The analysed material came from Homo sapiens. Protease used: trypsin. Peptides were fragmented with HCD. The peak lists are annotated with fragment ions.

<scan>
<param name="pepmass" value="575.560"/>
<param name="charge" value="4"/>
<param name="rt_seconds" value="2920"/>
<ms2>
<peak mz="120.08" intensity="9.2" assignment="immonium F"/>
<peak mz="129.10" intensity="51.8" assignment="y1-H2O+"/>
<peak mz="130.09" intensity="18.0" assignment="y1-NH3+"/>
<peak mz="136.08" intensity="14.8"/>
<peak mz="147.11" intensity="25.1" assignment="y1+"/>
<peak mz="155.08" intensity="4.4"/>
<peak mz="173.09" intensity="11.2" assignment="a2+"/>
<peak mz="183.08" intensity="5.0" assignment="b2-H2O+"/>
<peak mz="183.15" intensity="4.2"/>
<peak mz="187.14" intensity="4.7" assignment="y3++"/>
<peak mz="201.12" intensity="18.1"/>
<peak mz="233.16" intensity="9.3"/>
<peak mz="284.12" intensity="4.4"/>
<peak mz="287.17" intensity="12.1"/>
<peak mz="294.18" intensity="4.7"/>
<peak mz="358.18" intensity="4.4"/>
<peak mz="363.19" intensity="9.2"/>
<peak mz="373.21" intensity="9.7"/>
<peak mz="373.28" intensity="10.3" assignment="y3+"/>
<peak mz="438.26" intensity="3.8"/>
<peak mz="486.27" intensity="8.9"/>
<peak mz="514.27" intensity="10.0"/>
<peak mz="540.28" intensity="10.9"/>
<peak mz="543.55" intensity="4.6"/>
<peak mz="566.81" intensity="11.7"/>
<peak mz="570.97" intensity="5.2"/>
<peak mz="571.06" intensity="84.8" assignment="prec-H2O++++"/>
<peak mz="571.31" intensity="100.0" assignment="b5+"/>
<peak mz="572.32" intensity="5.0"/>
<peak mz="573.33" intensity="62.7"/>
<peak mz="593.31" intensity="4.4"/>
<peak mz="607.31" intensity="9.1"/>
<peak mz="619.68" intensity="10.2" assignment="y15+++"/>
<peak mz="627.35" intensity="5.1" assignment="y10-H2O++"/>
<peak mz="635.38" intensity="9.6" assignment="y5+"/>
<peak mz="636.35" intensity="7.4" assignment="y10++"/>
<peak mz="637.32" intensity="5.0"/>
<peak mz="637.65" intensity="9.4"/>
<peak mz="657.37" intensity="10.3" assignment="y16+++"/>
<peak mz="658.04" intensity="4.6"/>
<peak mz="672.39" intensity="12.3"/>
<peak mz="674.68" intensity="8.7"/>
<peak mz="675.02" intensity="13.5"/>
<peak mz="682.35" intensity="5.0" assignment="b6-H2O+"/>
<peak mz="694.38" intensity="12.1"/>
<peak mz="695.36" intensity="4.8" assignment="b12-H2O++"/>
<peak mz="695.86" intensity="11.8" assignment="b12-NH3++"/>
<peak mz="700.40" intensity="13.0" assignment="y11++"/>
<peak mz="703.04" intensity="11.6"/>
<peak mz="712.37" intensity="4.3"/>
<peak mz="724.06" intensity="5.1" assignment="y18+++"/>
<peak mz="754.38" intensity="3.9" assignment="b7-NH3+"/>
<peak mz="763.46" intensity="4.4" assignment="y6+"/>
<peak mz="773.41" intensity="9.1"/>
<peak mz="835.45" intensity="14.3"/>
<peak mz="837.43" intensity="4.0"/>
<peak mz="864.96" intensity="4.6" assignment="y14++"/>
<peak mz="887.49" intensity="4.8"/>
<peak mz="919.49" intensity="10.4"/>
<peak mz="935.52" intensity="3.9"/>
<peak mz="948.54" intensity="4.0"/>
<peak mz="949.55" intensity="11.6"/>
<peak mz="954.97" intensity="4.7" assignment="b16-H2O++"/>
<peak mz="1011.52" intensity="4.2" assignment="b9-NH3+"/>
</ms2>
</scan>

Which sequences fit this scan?
EAELKEAEKELHEKFDLLK
Confidence: 99%
Lower-ranked matches: nothing close

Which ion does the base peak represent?
m/z: 571.31 | Ion: b5+ | Description: the first 5 residues (EAELK), charge 1+

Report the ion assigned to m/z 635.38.
That's y5+ at m/z 635.38, in other words the last 5 residues (FDLLK), charge 1+.

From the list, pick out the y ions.
y1, y3, y5, y6, y10, y11, y14, y15, y16 and y18.